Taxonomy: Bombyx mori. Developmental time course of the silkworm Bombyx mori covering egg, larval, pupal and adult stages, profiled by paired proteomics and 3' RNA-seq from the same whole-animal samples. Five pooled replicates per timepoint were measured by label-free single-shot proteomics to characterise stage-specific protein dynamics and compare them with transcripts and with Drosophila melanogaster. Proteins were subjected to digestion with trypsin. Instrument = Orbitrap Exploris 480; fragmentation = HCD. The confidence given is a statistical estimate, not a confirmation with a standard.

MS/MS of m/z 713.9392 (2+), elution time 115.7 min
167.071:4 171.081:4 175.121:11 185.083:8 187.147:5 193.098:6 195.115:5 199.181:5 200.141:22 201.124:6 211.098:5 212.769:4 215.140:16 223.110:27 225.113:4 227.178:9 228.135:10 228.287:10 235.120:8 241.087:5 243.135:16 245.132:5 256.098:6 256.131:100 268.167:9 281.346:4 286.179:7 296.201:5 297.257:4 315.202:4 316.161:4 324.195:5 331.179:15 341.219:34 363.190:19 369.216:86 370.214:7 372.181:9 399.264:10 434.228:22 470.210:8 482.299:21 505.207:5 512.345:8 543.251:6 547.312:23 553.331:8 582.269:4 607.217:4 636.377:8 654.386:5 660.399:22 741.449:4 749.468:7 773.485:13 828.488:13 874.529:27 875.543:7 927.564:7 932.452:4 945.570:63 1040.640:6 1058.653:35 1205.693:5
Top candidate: (ac)-VNLLATLILASEK
Reliability: high, 90%
PTMs: acetylation on the N-terminus
Calculated mass: 1425.8443 Da
Mass error: +13.7 ppm
Matched intensity: 66%
Protein: Inositol polyphosphate 1-phosphatase (101745603, A0A8R2AFX3)
Organism: Bombyx mori
Observed mass: 1425.864 Da
Order taken from the database: V1-N2, S11-K13
Annotation: int. TL-CO at 187.147, int. LL-CO at 199.181, int. TL at 215.140, int. LL at 227.178, a2 at 228.135, b2 at 256.131, int. LAT-H2O at 268.167, int. LAT at 286.179, a3 at 341.219, y3 at 363.190, b3 at 369.216, int. LLAT at 399.264, y4 at 434.228, b4 at 482.299, y5 at 547.312, b6-H2O at 636.377, b6 at 654.386, y6 at 660.399, b7-H2O at 749.468, y7 at 773.485, y8 at 874.529, y9-H2O at 927.564, y9 at 945.570, y10-H2O at 1040.640, y10 at 1058.653